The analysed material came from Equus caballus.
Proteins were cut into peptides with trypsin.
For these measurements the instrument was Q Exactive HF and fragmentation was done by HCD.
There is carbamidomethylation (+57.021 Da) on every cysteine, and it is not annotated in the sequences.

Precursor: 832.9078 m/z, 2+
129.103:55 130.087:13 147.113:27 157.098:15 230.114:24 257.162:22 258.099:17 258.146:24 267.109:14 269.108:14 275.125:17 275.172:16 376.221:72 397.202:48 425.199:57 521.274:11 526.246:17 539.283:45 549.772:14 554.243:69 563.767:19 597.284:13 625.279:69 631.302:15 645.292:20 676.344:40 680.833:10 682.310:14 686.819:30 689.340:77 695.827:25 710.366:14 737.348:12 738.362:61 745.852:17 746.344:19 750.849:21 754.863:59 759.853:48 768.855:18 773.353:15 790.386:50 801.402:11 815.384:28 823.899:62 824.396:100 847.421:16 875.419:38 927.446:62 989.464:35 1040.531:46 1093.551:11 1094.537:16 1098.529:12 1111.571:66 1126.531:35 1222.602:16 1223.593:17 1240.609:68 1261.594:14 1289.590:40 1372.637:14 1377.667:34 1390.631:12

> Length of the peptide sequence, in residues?
14 amino acid residues.

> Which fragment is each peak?
824.40 [p-NH3²⁺] | 689.34 [y11²⁺] | 376.22 [y3] | 554.24 [b5] | 625.28 [b6] | 1240.61 [y10] | 1111.57 [y9] | 823.90 [p-H2O²⁺] | 927.45 [y7] | 738.36 [b7] | 754.86 [y12²⁺] | 425.20 [b4] | 129.10 [a2] | 790.39 [y6] | 759.85 [b13²⁺] | 397.20 [a4] | 1040.53 [y8] | 539.28 [y4] | 676.34 [y5] | 1289.59 [b11] | 875.42 [b8] | 1126.53 [b10] | 989.46 [b9] | 1377.67 [y11] | 686.82 [b12-H2O²⁺] | 147.11 [y1] | 695.83 [b12²⁺] | 230.11 [internal TQ] | 258.15 [y2-NH3] | 257.16 [y2-H2O] | 750.85 [b13-H2O²⁺] | 645.29 [b11²⁺] | 563.77 [b10²⁺] | 746.34 [y12-NH3²⁺] | 1223.59 [y10-NH3] | 745.85 [y12-H2O²⁺] | 526.25 [a5] | 275.17 [y2] | 1094.54 [y9-NH3] | 1222.60 [y10-H2O] | 157.10 [b2] | 773.35 [y6-NH3] | 267.11 [internal HE] | 710.37 [a7] | 269.11 [internal MH] | 1372.64 [b12-H2O] | 1261.59 [a11] | 130.09 [y1-NH3] | 597.28 [a6] | 1390.63 [b12] | 1098.53 [a10] | 1093.55 [y9-H2O] | 521.27 [y4-H2O] | 680.83 [y11-NH3²⁺]

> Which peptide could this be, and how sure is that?
GVMHEALHNHYTQK
P(correct): 0.99

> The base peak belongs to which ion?
The m/z 824.396 peak is p-NH3²⁺, meaning the whole peptide after loss of ammonia.

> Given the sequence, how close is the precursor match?
Theoretical m/z = 832.9017, thus error = +7.3 ppm.